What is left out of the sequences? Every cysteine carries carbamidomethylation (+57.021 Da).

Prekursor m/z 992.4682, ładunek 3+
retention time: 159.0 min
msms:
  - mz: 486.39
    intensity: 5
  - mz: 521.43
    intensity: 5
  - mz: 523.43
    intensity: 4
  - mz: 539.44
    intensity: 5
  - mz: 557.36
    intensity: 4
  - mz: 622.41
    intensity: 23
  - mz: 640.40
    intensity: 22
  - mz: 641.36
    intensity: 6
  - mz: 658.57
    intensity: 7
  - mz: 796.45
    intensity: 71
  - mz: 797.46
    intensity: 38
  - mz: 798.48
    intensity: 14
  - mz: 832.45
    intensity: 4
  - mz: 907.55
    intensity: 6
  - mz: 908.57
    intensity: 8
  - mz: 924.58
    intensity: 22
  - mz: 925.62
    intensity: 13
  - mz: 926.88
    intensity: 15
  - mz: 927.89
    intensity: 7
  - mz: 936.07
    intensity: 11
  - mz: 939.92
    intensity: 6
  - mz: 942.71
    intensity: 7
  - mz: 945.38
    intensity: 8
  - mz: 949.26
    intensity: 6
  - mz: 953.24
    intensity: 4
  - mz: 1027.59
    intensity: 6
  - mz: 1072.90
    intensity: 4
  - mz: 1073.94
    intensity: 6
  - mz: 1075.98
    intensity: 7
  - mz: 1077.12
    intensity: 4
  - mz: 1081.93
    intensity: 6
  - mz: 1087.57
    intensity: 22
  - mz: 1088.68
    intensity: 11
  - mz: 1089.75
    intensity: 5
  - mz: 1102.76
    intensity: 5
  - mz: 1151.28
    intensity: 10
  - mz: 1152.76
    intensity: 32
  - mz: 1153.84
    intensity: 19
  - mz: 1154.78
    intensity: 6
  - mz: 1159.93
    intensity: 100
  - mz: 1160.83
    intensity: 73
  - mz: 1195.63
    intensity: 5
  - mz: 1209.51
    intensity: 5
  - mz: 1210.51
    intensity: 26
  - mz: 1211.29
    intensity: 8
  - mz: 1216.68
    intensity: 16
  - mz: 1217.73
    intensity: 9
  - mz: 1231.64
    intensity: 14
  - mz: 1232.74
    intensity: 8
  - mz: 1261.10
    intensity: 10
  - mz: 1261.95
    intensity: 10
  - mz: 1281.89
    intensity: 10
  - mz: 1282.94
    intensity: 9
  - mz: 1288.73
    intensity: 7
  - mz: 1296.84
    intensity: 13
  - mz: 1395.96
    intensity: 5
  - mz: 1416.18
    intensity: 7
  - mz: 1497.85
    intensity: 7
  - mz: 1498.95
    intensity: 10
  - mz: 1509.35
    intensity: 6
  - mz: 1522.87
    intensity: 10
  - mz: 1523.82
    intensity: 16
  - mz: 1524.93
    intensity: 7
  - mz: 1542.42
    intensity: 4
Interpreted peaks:
  796.45 y6+
  924.58 y7+
  1087.57 y8+
  1216.68 y9+
  949.26 y15++
  1159.93 y20++
  1210.51 y21++
  557.36 b6+
  658.57 b7+
  907.55 y7-NH3+
  539.44 b6-H2O+
  1523.82 b16-H2O+
  936.07 b19-H2O++
  640.40 b14++ or b7-H2O+
  797.46 y6+ isotope
  925.62 y7+ isotope
  1088.68 y8+ isotope
  1217.73 y9+ isotope
  1524.93 b16-H2O+ isotope
Possible peptides: {"VSVVATTPAGPVEAFDFAEYQPEM[Oxidation]FEK": "20%", "VSVVATTPAGPVEAFDFAEYQP[Oxidation]EMFEK": "15%"}
Neutral mass: 2974.383 Da

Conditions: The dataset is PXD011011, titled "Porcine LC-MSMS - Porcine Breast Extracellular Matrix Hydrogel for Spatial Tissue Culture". The origin of the sample is Sus scrofa domesticus. Recorded for this sample: material: decellularized breast fatty tissue extracellular matrix. Protease used: trypsin. Instrument of acquisition: LTQ Orbitrap Elite. Fragments were measured at unit resolution, so match them within 0.5 m/z.